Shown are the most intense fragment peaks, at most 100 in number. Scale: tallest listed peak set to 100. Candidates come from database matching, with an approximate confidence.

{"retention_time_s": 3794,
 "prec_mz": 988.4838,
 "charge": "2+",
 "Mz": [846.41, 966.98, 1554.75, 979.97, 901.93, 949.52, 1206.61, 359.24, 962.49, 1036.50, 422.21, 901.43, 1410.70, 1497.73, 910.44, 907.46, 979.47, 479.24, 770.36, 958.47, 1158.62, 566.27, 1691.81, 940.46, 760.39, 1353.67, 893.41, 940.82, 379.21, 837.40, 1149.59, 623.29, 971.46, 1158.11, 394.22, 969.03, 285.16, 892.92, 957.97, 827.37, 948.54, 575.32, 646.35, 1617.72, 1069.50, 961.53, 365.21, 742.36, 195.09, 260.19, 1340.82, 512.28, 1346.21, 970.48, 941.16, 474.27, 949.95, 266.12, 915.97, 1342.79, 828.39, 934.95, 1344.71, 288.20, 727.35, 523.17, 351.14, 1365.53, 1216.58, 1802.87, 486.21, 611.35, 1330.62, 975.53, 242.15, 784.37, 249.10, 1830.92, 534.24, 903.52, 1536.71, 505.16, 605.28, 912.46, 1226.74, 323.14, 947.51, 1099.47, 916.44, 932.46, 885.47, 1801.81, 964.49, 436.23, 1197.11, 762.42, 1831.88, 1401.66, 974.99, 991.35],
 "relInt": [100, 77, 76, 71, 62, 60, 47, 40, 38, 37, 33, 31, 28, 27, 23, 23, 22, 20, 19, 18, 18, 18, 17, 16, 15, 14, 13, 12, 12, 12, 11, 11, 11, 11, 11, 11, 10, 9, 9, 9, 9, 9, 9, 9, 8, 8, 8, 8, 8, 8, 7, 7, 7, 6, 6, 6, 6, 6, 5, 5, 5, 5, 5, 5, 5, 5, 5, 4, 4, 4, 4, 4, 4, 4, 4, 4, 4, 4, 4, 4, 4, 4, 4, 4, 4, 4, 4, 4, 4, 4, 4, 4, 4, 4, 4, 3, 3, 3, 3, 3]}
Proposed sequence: (carb)-IQHGSGFGIEFNATDALR - 99%
PTMs: carbamylation on the N-terminus | Share of listed intensity explained: 64% | Source protein: TIP41-like protein (TIPRL, O75663) | Protein positions: 57-74 | Taxon: Homo sapiens | Measured neutral mass: 1974.953 Da | Order taken from the database: none
Explained peaks: 195.09 is internal-HG, 266.12 is internal-QH, 285.16 is b(2), 288.20 is y(2), 359.24 is y(3), 394.22 is a(3), 422.21 is b(3), 474.27 is y(4), 479.24 is b(4), 566.27 is b(5), 575.32 is y(5), 605.28 is b(6)-H2O, 623.29 is b(6), 646.35 is y(6), 742.36 is a(7), 760.39 is y(7), 770.36 is b(7), 827.37 is b(8), 837.40 is y(16)-H2O^2, 846.41 is y(16)^2, 892.92 is b(17)-NH3^2, 893.41 is b(17)-NH3^2 13C, 901.43 is b(17)^2, 901.93 is y(17)-NH3^2, 907.46 is y(8), 910.44 is y(17)^2, 940.46 is b(9), 979.47 is precursor-H2O^2, 979.97 is precursor-NH3^2, 1036.50 is y(9), 1069.50 is b(10), 1149.59 is y(10), 1206.61 is y(11), 1216.58 is b(11), 1330.62 is b(12), 1353.67 is y(12), 1401.66 is b(13), 1410.70 is y(13), 1497.73 is y(14), 1554.75 is y(15), 1617.72 is b(15), 1691.81 is y(16)

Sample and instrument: organism=Homo sapiens. Sample details: strain: BT-474; material: cultured breast cancer cells; extract: full proteome, hydrophilic strong anion exchange fractionation; fraction: 11. Protein cleavage by trypsin. Fragmentation type: HCD.